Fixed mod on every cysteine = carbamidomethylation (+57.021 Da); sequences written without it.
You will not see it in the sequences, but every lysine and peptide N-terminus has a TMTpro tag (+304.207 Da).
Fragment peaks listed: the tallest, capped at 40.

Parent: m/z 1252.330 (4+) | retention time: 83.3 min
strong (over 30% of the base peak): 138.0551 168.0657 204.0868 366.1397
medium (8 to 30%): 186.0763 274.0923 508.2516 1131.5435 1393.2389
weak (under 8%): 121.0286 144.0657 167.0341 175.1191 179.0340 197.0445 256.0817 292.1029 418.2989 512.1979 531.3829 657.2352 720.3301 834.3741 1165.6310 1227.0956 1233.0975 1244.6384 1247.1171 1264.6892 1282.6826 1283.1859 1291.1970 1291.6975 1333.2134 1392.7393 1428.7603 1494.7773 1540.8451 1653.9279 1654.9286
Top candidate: LLNTTDVYLLPSLNPDGFER with an N-glycan of about 2425 Da, composition not settled, probability 0.90
Measured neutral mass: 5005.291 Da
Matched peaks: HexNAc fragment oxonium at 138.0551, HexNAc oxonium at 204.0868, HexNAc-2H2O oxonium at 168.0657, HexHexNAc oxonium at 366.1397, HexNAc-H2O oxonium at 186.0763, NeuAc-H2O oxonium at 274.0923, y10 at 1131.5435, Y1^2+ M+1 at 1393.2389, y4 at 508.2516, HexNAc fragment oxonium at 144.0657, NeuAc oxonium at 292.1029, Y1^2+ at 1392.7393, y6 at 720.3301, Y0^2+ M+1 at 1291.6975, y7 at 834.3741, b1 at 418.2989, y11 at 1244.6384, b2 at 531.3829, Y0^2+ at 1291.1970, y1 at 175.1191, HexHexNAcNeuAc oxonium at 657.2352, HexHexNAcFuc oxonium at 512.1979

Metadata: Sample: Homo sapiens. Recorded for this sample: strain: HEC-50B; material: cells; time: 12 days culture; extract: phosphopeptides (Fe-NTA enrichment); mixed conditions: wild type and MAPK14 knockout, 2D monolayer and 3D spheroid; fraction: 3. Digestion protease: trypsin. Acquisition: HCD on Orbitrap Exploris 480.